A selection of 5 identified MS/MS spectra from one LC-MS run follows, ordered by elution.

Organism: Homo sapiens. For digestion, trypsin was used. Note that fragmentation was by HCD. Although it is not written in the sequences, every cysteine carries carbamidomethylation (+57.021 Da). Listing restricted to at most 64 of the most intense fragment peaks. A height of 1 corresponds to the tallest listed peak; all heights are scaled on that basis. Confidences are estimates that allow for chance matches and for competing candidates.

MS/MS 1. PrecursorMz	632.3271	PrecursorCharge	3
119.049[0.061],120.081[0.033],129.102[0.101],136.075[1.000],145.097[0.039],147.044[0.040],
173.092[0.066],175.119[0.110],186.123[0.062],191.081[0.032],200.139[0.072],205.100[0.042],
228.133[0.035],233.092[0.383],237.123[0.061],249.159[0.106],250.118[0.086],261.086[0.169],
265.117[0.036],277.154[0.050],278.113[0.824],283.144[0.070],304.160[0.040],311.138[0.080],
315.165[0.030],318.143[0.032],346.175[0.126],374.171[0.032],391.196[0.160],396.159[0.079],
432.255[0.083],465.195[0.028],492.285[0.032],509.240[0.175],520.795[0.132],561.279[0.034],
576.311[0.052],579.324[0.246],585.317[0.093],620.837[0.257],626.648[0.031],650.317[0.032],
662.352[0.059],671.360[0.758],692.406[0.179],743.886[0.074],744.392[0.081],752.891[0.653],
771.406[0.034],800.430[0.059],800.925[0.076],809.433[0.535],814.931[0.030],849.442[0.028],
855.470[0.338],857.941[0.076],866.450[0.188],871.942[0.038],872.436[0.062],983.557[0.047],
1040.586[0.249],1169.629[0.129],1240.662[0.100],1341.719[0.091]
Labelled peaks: 175.119 = y(1) +R | 304.160 = y(2) +E | 432.255 = y(3) +K | 579.324 = y(4) +F | 692.406 = y(5) +I | 855.470 = y(6) +Y | 983.557 = y(7) +K | 492.285 = y(7)(2+) | 1040.586 = y(8) +G | 520.795 = y(8)(2+) | 1169.629 = y(9) +E | 585.317 = y(9)(2+) | 1240.662 = y(10) +A | 620.837 = y(10)(2+) | 1341.719 = y(11) +T | 671.360 = y(11)(2+) | 752.891 = y(12)(2+) +Y | 809.433 = y(13)(2+) +L | 866.450 = y(14)(2+) +N | 278.113 = b(2) +YN | 391.196 = b(3) +L | 576.311 = y(9)-18(2+) | 662.352 = y(11)-18(2+) | 743.886 = y(12)-18(2+) | 800.430 = y(13)-18(2+) | 800.925 = y(13)-17(2+) | 857.941 = y(14)-17(2+) | 261.086 = b(2)-17 | 374.171 = b(3)-17 | 650.317 = b(11)-17(2+) | 250.118 = a(2) | 626.648 = precursor-17(3+) | 145.097 = internal TA-28 | 173.092 = internal TA | 186.123 = internal GK | 200.139 = internal NL-28 | 228.133 = internal NL | 237.123 = internal YT-28 | 249.159 = internal LY-28 | 265.117 = internal YT | 277.154 = internal LY | 315.165 = internal EGK | 465.195 = internal YTAE | 120.081 = imm F | 136.075 = imm Y | 744.392 = y(12)-18(2+)+i
Match: YNLYTAEGKYIFKER, very high, 99%
Molecular formula: C89H131N21O25
Error: -1.6 ppm
Species: Homo sapiens

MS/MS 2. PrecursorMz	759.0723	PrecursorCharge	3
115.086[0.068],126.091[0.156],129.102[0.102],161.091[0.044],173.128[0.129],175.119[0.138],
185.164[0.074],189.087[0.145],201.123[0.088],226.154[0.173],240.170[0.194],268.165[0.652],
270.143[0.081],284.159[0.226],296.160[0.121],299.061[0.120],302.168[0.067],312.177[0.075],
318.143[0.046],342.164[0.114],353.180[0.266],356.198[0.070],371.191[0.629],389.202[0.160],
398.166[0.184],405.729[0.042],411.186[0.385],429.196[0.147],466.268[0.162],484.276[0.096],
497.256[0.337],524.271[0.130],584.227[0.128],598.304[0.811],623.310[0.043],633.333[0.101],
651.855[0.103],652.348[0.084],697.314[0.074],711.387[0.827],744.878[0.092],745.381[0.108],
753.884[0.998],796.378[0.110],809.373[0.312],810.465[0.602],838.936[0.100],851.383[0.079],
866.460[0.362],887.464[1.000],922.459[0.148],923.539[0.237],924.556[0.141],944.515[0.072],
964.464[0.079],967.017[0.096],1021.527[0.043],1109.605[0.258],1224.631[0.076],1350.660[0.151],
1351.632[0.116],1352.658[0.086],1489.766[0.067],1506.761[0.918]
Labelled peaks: 175.119 = y(1) +R | 312.177 = y(2) +H | 497.256 = y(4) +GQ | 598.304 = y(5) +T | 711.387 = y(6) +I | 356.198 = y(6)(2+) | 405.729 = y(7)(2+) +V | 923.539 = y(8) +I | 1109.605 = y(10) +GE | 1224.631 = y(11) +D | 1506.761 = y(14) +PGQ | 753.884 = y(14)(2+) | 838.936 = y(15)(2+) +K[Acetyl] | 887.464 = y(16)(2+) +P | 189.087 = b(2) +TS | 302.168 = b(3) +I | 389.202 = b(4) +S | 1352.658 = b(13) | 744.878 = y(14)-18(2+) | 284.159 = b(3)-18 | 371.191 = b(4)-18 | 484.276 = b(5)-18 | 161.091 = a(2) | 173.128 = internal SI-28 | 201.123 = internal SI | 240.170 = internal PK[Acetyl]-28 | 268.165 = internal PK[Acetyl] | 398.166 = internal PGQD | 584.227 = internal PGQDGE | 126.091 = imm K(ac)-17 | 745.381 = y(14)-18(2+)+i
Match: TSISIPK[Acetyl]PGQDGEIVITGQHR, very high, 99%
Molecular formula: C98H163N29O33
Error: -0.8 ppm
Species: Homo sapiens

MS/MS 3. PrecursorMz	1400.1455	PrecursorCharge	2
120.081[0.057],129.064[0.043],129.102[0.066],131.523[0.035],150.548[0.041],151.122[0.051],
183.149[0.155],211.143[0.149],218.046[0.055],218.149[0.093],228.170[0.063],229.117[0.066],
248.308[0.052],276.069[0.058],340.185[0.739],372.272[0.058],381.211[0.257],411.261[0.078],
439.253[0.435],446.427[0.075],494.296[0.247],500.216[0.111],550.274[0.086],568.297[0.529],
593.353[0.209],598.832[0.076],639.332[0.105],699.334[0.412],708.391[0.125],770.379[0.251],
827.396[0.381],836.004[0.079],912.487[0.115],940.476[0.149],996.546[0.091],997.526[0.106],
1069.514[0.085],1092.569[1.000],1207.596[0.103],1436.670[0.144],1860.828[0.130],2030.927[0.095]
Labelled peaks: 218.149 = y(2) +AK | 381.211 = y(3) +Y | 494.296 = y(4) +L | 708.391 = y(6) +DV | 1092.569 = y(10) | 1207.596 = y(11) +D | 1436.670 = y(13) +ND | 211.143 = b(2) +PL | 340.185 = b(3) +E | 439.253 = b(4) +V | 568.297 = b(5) +E | 699.334 = b(6) +M | 770.379 = b(7) +A | 827.396 = b(8) +G | 940.476 = b(9) +I | 1069.514 = b(10) +E | 129.102 = y(1)-18 | 183.149 = a(2) | 411.261 = a(4) | 912.487 = a(9) | 129.064 = internal AG | 229.117 = internal EV | 500.216 = internal PGMVD
Match: PLEVEMAGIEYMNDDPGMVDVLYAK, very high, 99%
Molecular formula: C123H191N27O41S3
Error: -3.2 ppm
Species: Homo sapiens

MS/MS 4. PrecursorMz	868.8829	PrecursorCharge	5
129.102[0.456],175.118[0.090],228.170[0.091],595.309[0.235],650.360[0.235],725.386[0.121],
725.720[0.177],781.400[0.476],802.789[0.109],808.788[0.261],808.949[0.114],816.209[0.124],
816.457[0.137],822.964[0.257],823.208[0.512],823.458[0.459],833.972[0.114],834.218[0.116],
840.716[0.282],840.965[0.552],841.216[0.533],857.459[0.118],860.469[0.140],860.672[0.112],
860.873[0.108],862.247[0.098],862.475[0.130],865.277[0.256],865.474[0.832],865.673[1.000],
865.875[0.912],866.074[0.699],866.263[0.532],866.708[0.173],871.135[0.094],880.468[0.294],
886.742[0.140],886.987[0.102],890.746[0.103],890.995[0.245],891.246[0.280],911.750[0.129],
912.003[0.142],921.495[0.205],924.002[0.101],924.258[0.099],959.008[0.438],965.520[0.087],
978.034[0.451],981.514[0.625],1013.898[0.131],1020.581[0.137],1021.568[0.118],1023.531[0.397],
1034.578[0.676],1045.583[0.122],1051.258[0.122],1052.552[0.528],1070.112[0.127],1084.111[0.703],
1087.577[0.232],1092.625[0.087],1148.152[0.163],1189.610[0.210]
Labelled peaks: 175.118 = y(1) +R | 650.360 = y(5) | 781.400 = y(6) +M | 880.468 = y(7) +V | 981.514 = y(8) +T | 1052.552 = y(9) +A | 1189.610 = y(10) +H | 595.309 = y(10)(2+) | 808.949 = y(14)(2+) | 959.008 = y(16)(2+) +WN | 1023.531 = y(17)(2+) +E | 1087.577 = y(18)(2+) +K | 725.386 = y(18)(3+) | 921.495 = b(16)(2+) | 978.034 = b(17)(2+) +L | 1034.578 = b(18)(2+) +I | 1084.111 = b(19)(2+) +V | 1148.152 = b(20)(2+) +K | 808.788 = b(21)(3+) +E | 1051.258 = b(27)(3+) | 857.459 = y(15)-17(2+) | 865.277 = precursor-18(5+) | 865.474 = precursor-17(5+) | 228.170 = internal VK | 725.720 = y(18)(3+)+i | 865.673 = precursor-17(5+)+i | 865.875 = precursor-17(5+)+2i | 866.074 = precursor-17(5+)+3i
Match: LQELVDRVLERFQASGLIVKEWNSVKLHATVMNTLFR, high, 90%
Molecular formula: C196H319N55O54S
Error: +3.5 ppm
Species: Homo sapiens

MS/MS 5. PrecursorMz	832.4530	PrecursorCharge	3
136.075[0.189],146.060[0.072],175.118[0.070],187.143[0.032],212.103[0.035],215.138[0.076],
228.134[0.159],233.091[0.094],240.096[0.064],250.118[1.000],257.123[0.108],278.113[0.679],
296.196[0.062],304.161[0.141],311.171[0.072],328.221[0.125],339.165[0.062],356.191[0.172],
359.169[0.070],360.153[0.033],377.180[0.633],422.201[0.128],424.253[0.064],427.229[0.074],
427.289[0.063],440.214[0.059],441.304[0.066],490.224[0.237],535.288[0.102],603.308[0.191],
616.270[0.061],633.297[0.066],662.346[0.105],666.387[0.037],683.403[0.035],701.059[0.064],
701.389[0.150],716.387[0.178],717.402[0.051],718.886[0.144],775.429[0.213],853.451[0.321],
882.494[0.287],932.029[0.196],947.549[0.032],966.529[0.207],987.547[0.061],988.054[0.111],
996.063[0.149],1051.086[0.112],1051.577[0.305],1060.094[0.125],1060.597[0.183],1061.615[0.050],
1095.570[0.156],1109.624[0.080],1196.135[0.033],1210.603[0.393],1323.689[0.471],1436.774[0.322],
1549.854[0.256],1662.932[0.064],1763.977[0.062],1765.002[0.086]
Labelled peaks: 175.118 = y(1) +R | 304.161 = y(2) +E | 490.224 = y(4) +GE | 603.308 = y(5) +L | 716.387 = y(6) +L | 853.451 = y(7) +H | 427.229 = y(7)(2+) | 966.529 = y(8) +I | 1095.570 = y(9) +E | 1210.603 = y(10) +D | 1323.689 = y(11) +I | 662.346 = y(11)(2+) | 1436.774 = y(12) +I | 718.886 = y(12)(2+) | 1549.854 = y(13) +L | 775.429 = y(13)(2+) | 1662.932 = y(14) +I | 1763.977 = y(15) +T | 882.494 = y(15)(2+) | 932.029 = y(16)(2+) +V | 996.063 = y(17)(2+) +Q | 1060.094 = y(18)(2+) +Q | 1109.624 = y(19)(2+) +V | 278.113 = b(2) +NY | 377.180 = b(3) +V | 633.297 = b(5) +QQ | 987.547 = y(17)-17(2+) | 1051.086 = y(18)-18(2+) | 1051.577 = y(18)-17(2+) | 359.169 = b(3)-18 | 360.153 = b(3)-17 | 616.270 = b(5)-17 | 250.118 = a(2) | 187.143 = internal TI-28 | 215.138 = internal TI | 228.134 = internal VQ | 257.123 = internal QQ | 328.221 = internal TIL | 356.191 = internal VQQ | 427.289 = internal VTIL | 441.304 = internal TILI | 136.075 = imm Y | 988.054 = y(17)-17(2+)+i | 1060.597 = y(18)(2+)+i
Match: NYVQQVTILIIDEIHLLGEER, very high, 99%
Molecular formula: C112H183N29O35
Error: -2.4 ppm
Species: Homo sapiens